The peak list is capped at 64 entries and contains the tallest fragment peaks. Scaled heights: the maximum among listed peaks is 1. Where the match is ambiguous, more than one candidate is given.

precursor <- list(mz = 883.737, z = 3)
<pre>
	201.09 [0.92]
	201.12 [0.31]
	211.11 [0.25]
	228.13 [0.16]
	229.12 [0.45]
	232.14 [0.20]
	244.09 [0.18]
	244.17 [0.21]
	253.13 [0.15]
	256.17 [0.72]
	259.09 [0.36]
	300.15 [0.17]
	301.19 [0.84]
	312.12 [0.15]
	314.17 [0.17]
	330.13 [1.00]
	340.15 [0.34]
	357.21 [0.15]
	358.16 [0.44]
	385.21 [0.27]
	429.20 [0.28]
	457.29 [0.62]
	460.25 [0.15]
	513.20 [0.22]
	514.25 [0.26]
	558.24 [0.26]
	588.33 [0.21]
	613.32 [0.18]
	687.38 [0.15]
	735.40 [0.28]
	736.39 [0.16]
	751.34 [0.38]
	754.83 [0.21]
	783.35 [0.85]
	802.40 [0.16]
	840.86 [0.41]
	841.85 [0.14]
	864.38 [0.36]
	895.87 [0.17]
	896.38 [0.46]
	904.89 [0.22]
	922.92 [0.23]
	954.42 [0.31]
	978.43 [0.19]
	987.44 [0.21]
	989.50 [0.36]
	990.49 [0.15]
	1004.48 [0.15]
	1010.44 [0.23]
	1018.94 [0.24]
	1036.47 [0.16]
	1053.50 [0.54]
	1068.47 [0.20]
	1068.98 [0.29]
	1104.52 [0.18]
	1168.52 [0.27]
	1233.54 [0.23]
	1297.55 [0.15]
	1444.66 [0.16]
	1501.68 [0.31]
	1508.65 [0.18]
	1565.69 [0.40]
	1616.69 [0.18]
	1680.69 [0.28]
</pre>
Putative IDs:
#1 ALAEEVEVQDGPNEDGNM[+15.9949]FMRPGK (99%)
Chemical formula: C110H173N31O41S2
Theoretical neutral mass: 2648.1847 Da
Intensity explained: 68%
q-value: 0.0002
From protein: Cytochrome c-1 (Cyc1, D3ZFQ8)
Location: 148-171
Observed mass: 2648.189 Da
Order taken from the database: A1-A3, P12-N13, G16-M18, P22-K24
Labelled peaks: internal-EV-H2O at 211.11, internal-EV at 229.12, b3 at 256.17, y3 at 301.19, internal-AEE-H2O at 312.12, internal-LAE at 314.17, internal-AEE at 330.13, internal-EEV-H2O at 340.15, internal-EEV at 358.16, b4 at 385.21, internal-AEEV at 429.20, y4 at 457.29, b5 at 514.25, y5 at 588.33, b6 at 613.32, y6 at 735.40, y13(2+) at 754.83, y14(2+) at 783.35, y15(2+) at 840.86, y16-H2O(2+) at 895.87, y16-NH3(2+) at 896.38, y16(2+) at 904.89, y17(2+) at 954.42, y9-CH4SO at 989.50, y18-NH3(2+) at 1010.44, y18(2+) at 1018.94, y9-NH3 at 1036.47, y9 at 1053.50, y19(2+) at 1068.47, y19(2+) iso1 at 1068.98, y10-CH4SO at 1104.52, y10 at 1168.52, y11 at 1297.55, y13-CH4SO at 1444.66, y14-CH4SO at 1501.68, y13 at 1508.65, y14 at 1565.69, y15 at 1680.69

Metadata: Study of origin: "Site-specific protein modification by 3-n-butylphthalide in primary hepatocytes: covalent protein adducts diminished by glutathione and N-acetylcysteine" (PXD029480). Origin (species): Rattus norvegicus. The proteins had been digested by trypsin. The measurements were made on Q Exactive HF-X.